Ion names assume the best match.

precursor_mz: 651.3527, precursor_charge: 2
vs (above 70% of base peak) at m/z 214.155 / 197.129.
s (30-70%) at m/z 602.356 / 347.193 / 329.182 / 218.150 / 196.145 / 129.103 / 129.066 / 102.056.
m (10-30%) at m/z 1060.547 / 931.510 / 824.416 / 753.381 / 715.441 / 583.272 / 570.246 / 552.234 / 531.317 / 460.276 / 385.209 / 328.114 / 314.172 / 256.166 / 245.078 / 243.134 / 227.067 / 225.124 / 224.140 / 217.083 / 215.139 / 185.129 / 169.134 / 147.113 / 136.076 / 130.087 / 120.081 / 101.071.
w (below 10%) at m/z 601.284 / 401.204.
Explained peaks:
- a1, 101.071
- immonium E, 102.056
- y1-H2O, 129.103
- y1-NH3, 130.087
- y1, 147.113
- int(IA), 185.129
- int(TI-H2O), 197.129
- a2, 214.155
- int(TI), 215.139
- int(DT), 217.083
- y2, 218.150
- b2-H2O, 224.140
- b2-NH3, 225.124
- int(ED-H2O), 227.067
- int(IE), 243.134
- int(ED), 245.078
- int(IAA), 256.166
- int(AIE), 314.172
- y3-H2O, 329.182
- y3, 347.193
- int(AAIE), 385.209
- int(DTIA), 401.204
- y4, 460.276
- y5, 531.317
- b5-NH3, 570.246
- y6, 602.356
- y7, 715.441
- b7-H2O, 753.381
- b8-H2O, 824.416
- y9, 931.510
- y10, 1060.547
Top hit: QIEDTIAAIEAK
Certainty: 0.99
Alternatives: n/a
Mods: none; Calculated monoisotopic mass: 1300.6874 Da; Precursor mass error: +2.6 ppm; Backbone bonds with an ion: 9 of 11

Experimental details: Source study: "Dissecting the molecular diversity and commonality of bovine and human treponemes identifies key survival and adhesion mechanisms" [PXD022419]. Sample details: material: cell pellet. Digest: trypsin. Which instrument? Q Exactive.